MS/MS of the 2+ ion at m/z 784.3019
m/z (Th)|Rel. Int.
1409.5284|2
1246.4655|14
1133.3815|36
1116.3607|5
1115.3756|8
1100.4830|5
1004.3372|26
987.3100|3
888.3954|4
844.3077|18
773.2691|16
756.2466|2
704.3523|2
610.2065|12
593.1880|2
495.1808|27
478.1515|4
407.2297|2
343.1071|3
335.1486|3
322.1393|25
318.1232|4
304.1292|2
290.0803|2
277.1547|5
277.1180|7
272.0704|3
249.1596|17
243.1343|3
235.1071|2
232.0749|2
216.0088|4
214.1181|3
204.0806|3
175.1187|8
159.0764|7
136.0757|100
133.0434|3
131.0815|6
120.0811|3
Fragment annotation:
y1 +R	175.1187
y2 +C[Carbamidomethyl]	335.1486
y3 +C[Carbamidomethyl]	495.1808
y4 +D	610.2065
y5 +Y	773.2691
y6 +A	844.3077
y7 +C[Carbamidomethyl]	1004.3372
y8 +E	1133.3815
y9 +I	1246.4655
y10 +Y	1409.5284
b2 +SA	159.0764
b3 +Y	322.1393
y2-NH3	318.1232
y3-NH3	478.1515
y5-NH3	756.2466
y7-NH3	987.3100
y8-H2O	1115.3756
y8-NH3	1116.3607
b3-H2O	304.1292
a2	131.0815
int. C[Carbamidomethyl]A-CO	204.0806
int. C[Carbamidomethyl]A	232.0749
int. AY	235.1071
int. IE	243.1343
int. YI-CO	249.1596
int. EC[Carbamidomethyl]-H2O	272.0704
int. YI	277.1547
int. EC[Carbamidomethyl]	290.0803
immonium C(cam)	133.0434
immonium Y	136.0757
Proposed peptides:
1) SAYIEC[Carbamidomethyl]AYDC[Carbamidomethyl]C[Carbamidomethyl]R (0.99)
PTMs: carbamidomethylation on C6, carbamidomethylation on C10 and carbamidomethylation on C11 | Molecular formula: C63H94N18O23S3 | Calculated mass: 1566.5901 Da | Error: -0.6 ppm | Cleavages seen: 10 of 11 | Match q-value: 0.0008 | Taxon: Mus musculus | Cleavage: one end was not made by the enzyme | Stretches of unproven order: S1-A2

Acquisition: Material from Mus musculus was analysed. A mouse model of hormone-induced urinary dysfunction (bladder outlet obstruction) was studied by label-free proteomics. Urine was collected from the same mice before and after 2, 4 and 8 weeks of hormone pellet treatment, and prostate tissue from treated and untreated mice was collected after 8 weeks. Recorded for this sample: material: prostate; treatment: untreated; time: 8 weeks. The peptides come from proteins digested with trypsin. Acquisition: HCD on Q Exactive.